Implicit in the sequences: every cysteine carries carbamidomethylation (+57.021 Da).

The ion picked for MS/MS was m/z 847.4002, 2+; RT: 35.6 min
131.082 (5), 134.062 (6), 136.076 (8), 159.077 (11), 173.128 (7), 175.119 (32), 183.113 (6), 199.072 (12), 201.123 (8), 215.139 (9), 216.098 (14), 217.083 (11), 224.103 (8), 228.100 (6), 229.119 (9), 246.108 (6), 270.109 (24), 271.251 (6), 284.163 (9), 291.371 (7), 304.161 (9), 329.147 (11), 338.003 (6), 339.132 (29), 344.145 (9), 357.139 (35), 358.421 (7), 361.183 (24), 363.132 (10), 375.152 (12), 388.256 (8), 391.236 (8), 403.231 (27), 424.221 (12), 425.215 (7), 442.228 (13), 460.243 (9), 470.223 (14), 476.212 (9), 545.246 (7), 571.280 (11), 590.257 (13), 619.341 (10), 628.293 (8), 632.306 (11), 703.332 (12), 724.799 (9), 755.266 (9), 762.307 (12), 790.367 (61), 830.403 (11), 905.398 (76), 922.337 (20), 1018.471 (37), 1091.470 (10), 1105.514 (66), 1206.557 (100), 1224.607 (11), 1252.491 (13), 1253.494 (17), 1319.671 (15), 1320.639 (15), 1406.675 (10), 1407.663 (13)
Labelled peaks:
- 175.119: y1 +R
- 304.161: y2 +E
- 403.231: y3 +V
- 632.306: y5 +ND
- 703.332: y6 +A
- 790.367: y7 +S
- 905.398: y8 +D
- 1018.471: y9 +L
- 1105.514: y10 +S
- 1206.557: y11 +T
- 1406.675: y13 +SL
- 217.083: b2 +ES
- 375.152: b4 +AS
- 199.072: b2-H2O
- 270.109: b3-H2O
- 357.139: b4-H2O
- 470.223: b5-H2O
- 571.280: b6-H2O
- 131.082: int SA-CO
- 159.077: int SA
- 173.128: int SL-CO
- 183.113: int SL-H2O
- 201.123: int SL
- 215.139: int LT
- 228.100: int SAS-H2O
- 229.119: int LD
- 246.108: int SAS
- 329.147: int NDV
- 344.145: int DVE
Candidates:
1. ESASLTSLDSANDVER | high, 99%
Mods: none
Chemical formula: C67H112N20O31
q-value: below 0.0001
Precursor neutral mass: 1692.786 Da
Order taken from the database: E1-S2, N12-D13

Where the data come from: Protease used: trypsin. Fragmentation was done with HCD.